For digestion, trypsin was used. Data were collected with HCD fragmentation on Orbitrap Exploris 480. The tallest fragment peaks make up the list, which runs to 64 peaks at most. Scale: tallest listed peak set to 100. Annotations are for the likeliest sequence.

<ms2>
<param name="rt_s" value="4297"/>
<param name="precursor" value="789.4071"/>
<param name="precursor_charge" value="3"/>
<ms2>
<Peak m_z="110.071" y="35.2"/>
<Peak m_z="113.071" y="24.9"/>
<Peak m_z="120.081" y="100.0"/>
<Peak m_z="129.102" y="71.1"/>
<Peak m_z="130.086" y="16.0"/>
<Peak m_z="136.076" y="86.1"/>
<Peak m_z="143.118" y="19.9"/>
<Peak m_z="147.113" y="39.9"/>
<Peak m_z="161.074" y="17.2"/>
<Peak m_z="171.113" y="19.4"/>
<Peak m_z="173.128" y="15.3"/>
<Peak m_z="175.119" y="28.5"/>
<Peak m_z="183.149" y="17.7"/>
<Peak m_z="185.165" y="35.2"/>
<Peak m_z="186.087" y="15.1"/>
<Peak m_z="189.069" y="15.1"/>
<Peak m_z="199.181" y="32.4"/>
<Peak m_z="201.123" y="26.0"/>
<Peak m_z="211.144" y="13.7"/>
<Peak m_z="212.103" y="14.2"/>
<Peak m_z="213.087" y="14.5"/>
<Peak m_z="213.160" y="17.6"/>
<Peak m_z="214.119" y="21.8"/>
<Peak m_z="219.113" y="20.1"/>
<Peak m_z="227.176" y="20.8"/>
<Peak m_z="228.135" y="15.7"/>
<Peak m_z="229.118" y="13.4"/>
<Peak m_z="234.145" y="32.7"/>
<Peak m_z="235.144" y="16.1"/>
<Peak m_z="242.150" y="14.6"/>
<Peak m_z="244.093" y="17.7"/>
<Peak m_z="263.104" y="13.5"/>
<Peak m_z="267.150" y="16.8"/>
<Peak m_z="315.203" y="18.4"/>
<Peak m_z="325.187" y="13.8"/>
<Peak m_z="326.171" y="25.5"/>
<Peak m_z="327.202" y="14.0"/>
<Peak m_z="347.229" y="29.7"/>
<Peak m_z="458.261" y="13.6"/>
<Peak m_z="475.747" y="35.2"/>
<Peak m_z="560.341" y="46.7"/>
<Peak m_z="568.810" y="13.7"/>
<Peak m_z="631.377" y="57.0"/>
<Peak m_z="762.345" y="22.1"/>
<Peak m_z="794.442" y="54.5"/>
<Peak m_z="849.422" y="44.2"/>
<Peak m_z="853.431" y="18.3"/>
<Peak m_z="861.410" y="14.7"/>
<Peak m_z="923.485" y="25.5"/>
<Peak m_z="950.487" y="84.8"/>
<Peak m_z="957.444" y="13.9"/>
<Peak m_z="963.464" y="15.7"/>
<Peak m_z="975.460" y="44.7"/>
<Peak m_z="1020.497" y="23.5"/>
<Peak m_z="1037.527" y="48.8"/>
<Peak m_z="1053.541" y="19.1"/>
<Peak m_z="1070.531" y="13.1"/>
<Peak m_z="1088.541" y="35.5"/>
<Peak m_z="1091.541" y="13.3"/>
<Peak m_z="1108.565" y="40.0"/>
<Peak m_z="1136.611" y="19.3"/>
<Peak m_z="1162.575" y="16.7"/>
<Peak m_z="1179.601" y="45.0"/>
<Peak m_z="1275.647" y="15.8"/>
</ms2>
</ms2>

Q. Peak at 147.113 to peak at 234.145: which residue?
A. Gap of 87.032 observed, consistent with residue mass 87.032 for serine (S).

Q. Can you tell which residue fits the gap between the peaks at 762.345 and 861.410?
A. The difference is 99.065, which corresponds to valine (V), residue mass 99.068.

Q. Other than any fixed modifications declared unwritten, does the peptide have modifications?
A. No, none to report.

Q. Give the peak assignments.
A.
- y1 +K, 147.113
- y2 +S, 234.145
- y3 +L, 347.229
- y6 +GGV, 560.341
- y7 +A, 631.377
- y8 +Y, 794.442
- y9 +E, 923.485
- y10 +N, 1037.527
- y11 +A, 1108.565
- y12 +A, 1179.601
- b2 +GM, 189.069
- b9, 762.345
- b10 +V, 861.410
- b12 +GG, 975.460
- b13 +L, 1088.541
- y1-18, 129.102
- y1-17, 130.086
- y10-17, 1020.497
- y11-17, 1091.541
- y12-17, 1162.575
- b12-18, 957.444
- b13-18, 1070.531
- a2, 161.074
- internal-GL-28, 143.118
- internal-GL, 171.113
- internal-LS-28, 173.128
- internal-IV-28, 185.165
- internal-AN, 186.087
- internal-LS, 201.123
- internal-IV, 213.160
- internal-VGG, 214.119
- internal-GGL, 228.135
- internal-VAA, 242.150
- internal-NE, 244.093
- internal-IVGG, 327.202
- Imm-Y, 136.076

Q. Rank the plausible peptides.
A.
#1 GMGSSSAAIVGGLVAANEYAGGVLSK | 99%

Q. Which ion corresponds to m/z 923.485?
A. Peak at m/z 923.485, assigned y9: the last 9 residues (EYAGGVLSK), charge 1+.